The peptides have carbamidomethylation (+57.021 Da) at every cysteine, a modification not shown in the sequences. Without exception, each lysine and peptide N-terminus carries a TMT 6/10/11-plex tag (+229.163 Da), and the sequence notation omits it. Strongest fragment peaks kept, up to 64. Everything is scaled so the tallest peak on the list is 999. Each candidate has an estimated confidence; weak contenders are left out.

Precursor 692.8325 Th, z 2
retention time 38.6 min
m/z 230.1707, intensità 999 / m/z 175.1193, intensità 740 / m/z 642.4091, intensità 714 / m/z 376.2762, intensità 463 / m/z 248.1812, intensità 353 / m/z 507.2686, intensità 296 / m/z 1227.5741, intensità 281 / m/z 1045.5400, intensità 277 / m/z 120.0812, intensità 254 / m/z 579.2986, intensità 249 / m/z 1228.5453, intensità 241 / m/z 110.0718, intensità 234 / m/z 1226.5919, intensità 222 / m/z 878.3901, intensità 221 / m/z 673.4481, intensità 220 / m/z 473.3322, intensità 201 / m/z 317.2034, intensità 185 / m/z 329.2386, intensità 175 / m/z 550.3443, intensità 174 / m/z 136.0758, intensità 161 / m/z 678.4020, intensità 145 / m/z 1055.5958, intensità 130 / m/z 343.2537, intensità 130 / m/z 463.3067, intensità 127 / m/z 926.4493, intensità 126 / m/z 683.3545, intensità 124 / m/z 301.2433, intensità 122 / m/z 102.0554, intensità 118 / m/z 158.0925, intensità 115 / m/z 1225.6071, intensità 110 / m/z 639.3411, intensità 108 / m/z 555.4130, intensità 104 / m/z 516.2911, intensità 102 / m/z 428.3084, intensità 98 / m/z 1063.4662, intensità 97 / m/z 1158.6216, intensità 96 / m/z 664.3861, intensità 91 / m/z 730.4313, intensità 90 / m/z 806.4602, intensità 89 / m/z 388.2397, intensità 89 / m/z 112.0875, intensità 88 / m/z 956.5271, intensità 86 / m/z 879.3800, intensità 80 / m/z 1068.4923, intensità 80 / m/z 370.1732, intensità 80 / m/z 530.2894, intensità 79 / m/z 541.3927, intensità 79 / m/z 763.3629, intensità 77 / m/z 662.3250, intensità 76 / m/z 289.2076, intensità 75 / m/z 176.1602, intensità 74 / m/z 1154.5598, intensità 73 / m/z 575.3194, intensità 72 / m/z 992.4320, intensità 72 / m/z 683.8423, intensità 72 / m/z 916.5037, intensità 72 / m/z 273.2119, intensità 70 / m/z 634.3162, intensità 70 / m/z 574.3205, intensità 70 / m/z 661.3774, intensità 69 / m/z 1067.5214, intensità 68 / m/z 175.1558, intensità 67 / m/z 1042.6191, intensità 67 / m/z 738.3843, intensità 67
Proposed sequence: SWMEDNAFR (very high)
PTMs: only the fixed ones
Chemical formula: C58[13C]4H90N15[15N]O18S
Precursor mass error: +4.3 ppm
Matched intensity: 32%
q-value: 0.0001
Protein: Cytoplasmic polyadenylation element binding protein 3 (Cpeb3, D4AD99)
Location: 380-388
Measured neutral mass: 1383.650 Da
Fragment assignments: tag ion = 230.1707 | y1 = 175.1193 | y4 = 507.2686 | imm F = 120.0812 | b5 = 878.3901 | b1 = 317.2034 | imm E = 102.0554 | y1-NH3 = 158.0925 | b7 = 1063.4662 | imm R-NH3 = 112.0875 | b4 = 763.3629 | a1 = 289.2076 | b6 = 992.4320 | b3 = 634.3162

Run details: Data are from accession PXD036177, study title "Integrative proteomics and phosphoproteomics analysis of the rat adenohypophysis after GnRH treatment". The origin of the sample is Rattus norvegicus. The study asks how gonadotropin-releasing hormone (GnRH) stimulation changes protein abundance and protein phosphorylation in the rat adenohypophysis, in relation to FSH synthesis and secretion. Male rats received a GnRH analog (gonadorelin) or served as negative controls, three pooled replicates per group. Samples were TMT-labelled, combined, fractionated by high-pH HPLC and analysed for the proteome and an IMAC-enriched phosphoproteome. Sample conditions: material: adenohypophysis; multiplexed conditions: negative control and GnRH (gonadorelin) treated. Peptides were generated by digestion with trypsin. Fragmentation: HCD; instrument: Q Exactive HF.